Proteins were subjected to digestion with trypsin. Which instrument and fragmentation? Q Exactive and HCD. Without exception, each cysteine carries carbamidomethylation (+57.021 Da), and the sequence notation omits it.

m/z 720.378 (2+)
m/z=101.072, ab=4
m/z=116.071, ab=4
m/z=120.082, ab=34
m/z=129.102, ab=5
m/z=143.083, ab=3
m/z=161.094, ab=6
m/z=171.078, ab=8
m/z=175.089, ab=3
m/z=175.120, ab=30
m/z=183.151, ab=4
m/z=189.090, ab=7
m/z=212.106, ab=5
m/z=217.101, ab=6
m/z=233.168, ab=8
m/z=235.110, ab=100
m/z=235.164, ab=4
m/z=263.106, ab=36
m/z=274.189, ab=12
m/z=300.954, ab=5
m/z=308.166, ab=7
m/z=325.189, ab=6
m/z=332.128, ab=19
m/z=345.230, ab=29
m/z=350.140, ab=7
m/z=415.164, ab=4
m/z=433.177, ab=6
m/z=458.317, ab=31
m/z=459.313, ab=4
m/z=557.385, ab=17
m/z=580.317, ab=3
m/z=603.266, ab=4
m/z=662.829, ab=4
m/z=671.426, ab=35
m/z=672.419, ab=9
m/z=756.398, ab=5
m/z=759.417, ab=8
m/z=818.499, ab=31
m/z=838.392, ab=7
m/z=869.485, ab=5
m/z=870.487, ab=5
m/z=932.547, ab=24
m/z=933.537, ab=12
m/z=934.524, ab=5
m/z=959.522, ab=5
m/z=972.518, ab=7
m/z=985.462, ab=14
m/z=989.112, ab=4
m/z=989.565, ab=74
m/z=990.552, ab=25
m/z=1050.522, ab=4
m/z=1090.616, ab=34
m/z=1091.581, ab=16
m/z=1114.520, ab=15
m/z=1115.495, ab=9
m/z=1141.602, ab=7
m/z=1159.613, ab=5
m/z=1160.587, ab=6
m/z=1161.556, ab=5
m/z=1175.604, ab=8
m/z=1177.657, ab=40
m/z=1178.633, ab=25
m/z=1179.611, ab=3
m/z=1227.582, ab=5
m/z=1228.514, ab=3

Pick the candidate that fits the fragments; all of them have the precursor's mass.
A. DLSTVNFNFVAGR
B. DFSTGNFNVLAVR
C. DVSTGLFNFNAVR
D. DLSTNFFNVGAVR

It is B, DFSTGNFNVLAVR. Count of matched b and y ions: 1 for A, 12 for B, 3 for C and 3 for D.

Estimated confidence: 99%
Interpreted peaks: 175.120: y1, 274.189: y2, 345.230: y3, 458.317: y4, 557.385: y5, 671.426: y6, 818.499: y7, 932.547: y8, 989.565: y9, 1090.616: y10, 1177.657: y11, 263.106: b2, 350.140: b3, 580.317: y11-H2O++, 332.128: b3-H2O, 433.177: b4-H2O, 235.110: a2, 161.094: ST-CO internal, 171.078: ST-H2O internal, 189.090: ST internal, 120.082: imm F